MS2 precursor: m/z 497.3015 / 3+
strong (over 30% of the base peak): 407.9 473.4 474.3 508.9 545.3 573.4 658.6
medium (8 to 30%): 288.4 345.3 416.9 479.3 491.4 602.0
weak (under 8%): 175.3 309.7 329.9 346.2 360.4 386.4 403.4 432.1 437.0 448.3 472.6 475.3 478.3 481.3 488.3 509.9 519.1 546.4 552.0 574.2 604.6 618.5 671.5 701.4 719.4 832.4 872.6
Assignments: 175.3 [y1+], 288.4 [y2+], 329.9 [y6++], 345.3 [y3+], 386.4 [y7++], 407.9 [b5-H2O++], 416.9 [b5++], 437.0 [y8++], 473.4 [b6++], 508.9 [b7++], 545.3 [y5+], 546.4 [y5+ iso1], 573.4 [b8++], 602.0 [b9++], 618.5 [b3+], 658.6 [b10++ or y6+], 719.4 [b4+], 832.4 [b5+], 872.6 [y8+]
Peptide: [+304.2071]-DVVTLLAEGLR, probability 99%
Bonds covered: 8 of 10; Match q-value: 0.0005; Source protein: Branched-chain alpha-ketoacid dehydrogenase kinase (BCKDK, O14874); Neutral mass: 1488.883 Da; Order not shown by the fragments: D1-V3

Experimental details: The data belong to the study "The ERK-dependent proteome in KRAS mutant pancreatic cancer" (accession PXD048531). The sample was sourced from Homo sapiens. Sample details: material: cultured cells; health: pancreatic ductal adenocarcinoma (KRAS mutant); extract: total peptides (global proteome); multiplexed conditions: SCH772984 1 uM vs vehicle (DMSO), 1 h and 24 h; fraction: 15. The enzyme used for digestion was trypsin. Setup: Orbitrap Fusion Lumos, CID. Fragments were measured at unit resolution, so match them within 0.5 m/z.